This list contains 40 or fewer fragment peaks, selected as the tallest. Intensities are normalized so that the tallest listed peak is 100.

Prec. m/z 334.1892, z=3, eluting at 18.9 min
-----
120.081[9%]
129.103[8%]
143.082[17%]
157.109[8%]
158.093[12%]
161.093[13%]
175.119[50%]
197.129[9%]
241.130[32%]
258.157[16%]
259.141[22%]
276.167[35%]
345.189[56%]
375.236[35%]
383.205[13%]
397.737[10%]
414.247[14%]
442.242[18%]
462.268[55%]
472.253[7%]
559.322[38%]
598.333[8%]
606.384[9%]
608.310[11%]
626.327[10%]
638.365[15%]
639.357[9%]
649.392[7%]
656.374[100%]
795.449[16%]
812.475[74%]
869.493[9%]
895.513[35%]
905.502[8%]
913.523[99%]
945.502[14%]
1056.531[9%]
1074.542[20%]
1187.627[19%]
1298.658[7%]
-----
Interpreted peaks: 157.109 is y1-H2O, 158.093 is y1-NH3, 161.093 is a2, 175.119 is y1, 258.157 is y2-H2O, 259.141 is y2-NH3, 276.167 is y2, 345.189 is b3, 375.236 is y3, 397.737 is y7-H2O++, 414.247 is a4, 442.242 is b4, 462.268 is y4, 559.322 is y5, 598.333 is a6, 626.327 is b6, 638.365 is y6-H2O, 656.374 is y6, 795.449 is y7-NH3, 812.475 is y7, 895.513 is y8-H2O, 913.523 is y8
Candidate: STRPPSVTR
Match confidence: very strong
PTMs: none
Chemical formula: C41H73N15O14
Error: -0.4 ppm
Intensity explained: 77%
Backbone bonds with an ion: 8 of 8
Residues whose order the peaks leave open: none

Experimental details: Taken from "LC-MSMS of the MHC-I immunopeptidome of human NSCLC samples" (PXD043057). Organism(s): Homo sapiens. Note that the peptides were measured with no protease digestion. For these measurements the instrument was orbitrap.